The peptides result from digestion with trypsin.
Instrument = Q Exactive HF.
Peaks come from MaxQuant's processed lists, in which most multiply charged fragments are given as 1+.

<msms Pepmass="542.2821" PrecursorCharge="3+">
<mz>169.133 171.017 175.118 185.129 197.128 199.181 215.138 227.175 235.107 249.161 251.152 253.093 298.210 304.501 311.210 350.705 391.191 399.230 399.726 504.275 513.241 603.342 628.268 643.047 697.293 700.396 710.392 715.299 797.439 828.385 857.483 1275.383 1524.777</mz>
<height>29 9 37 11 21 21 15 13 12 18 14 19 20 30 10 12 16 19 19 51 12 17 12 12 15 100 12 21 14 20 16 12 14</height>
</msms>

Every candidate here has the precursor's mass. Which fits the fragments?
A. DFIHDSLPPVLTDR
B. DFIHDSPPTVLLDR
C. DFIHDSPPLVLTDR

A
The b and y ions that match come to 12 for A, 4 for B and 7 for C.

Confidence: firm, 99%
Peak identities:
700.396	y6
504.275	y4
175.118	y1
169.133	internal PV-CO
715.299	b6
197.128	internal PV
828.385	b7
399.230	y7 2+
253.093	internal HD
603.342	y5
391.191	y3
697.293	b6-H2O
215.138	internal LT
797.439	y7
628.268	b5
235.107	a2
350.705	y6 2+
513.241	b4